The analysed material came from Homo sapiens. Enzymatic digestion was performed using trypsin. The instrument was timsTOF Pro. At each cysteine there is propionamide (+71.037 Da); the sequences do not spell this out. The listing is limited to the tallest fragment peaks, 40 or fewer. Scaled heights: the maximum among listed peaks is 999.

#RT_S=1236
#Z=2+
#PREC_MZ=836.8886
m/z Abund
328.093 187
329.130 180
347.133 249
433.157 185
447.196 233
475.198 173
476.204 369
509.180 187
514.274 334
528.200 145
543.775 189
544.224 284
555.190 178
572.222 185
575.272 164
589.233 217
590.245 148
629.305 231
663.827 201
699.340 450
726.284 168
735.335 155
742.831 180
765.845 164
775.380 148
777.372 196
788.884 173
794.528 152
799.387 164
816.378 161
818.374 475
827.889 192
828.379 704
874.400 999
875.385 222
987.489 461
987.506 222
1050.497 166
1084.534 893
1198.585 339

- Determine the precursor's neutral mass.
  Using (m/z − 1.00728) × 2, the mass is 1671.763 Da.

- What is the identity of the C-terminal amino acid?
  It is arginine (R).

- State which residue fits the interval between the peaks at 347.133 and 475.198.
  gap=128.065; residue=glutamine (Q); residue mass=128.059

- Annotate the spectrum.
  b3-H2O at 329.13, b3 at 347.13, b4 at 475.20, y4 at 514.27, b5-NH3 at 572.22, b5 at 589.23, y5 at 629.31, y12^2 at 663.83, y13^2 at 699.34, b7 at 799.39, p-H2O^2 at 827.89, p-NH3^2 at 828.38, y8 at 874.40, y9 at 987.49, y10 at 1084.53, y11 at 1198.59

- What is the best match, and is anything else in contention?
  CTAQNPLGSTDTHTR 99%

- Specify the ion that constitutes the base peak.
  You are looking at y8 at m/z 874.400, which corresponds to the last 8 residues (GSTDTHTR), charge 1+.